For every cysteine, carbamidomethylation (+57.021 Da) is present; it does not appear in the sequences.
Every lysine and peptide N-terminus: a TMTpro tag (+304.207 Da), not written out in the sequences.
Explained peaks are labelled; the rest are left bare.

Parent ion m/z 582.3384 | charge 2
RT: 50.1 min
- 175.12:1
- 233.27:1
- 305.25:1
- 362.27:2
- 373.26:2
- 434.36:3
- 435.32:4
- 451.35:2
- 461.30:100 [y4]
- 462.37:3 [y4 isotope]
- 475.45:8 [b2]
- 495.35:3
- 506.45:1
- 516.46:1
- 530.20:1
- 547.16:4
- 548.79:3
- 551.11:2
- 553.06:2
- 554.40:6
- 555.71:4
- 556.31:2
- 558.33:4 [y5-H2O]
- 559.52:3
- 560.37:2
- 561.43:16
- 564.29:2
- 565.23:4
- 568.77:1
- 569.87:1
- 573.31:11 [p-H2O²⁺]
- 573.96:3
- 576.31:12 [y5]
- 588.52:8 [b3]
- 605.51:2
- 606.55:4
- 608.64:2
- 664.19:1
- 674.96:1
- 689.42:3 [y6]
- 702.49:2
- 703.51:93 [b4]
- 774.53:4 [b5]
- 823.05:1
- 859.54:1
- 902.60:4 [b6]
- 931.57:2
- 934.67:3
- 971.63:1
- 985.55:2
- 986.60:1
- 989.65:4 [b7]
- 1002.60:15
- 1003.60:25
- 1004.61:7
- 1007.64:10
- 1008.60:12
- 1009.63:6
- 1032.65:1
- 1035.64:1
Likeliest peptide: GLLDAQSR
Assignment confidence: very strong
Mods: only the fixed ones | Molecular formula: C43[13C]7H87N13[15N]2O16 | Calculated mass: 1162.6631 Da | Intensity explained: 59% | Bond coverage: 6 of 7 | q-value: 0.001

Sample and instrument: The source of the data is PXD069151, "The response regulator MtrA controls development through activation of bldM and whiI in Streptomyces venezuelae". Sample source (organism): Streptomyces venezuelae. The study asks how the response regulator MtrA controls development in Streptomyces venezuelae, whose deletion mutant is bald on R2YE but sporulates on MYM agar. Wild-type and mtrA deletion strains were grown on MYM or R2YE (without glucose) agar and compared by TMT-multiplexed proteomics. Protease for the digest: trypsin. Precursors were fragmented using CID; instrument: Orbitrap Eclipse. The fragment scans are low resolution (about ±0.5 m/z).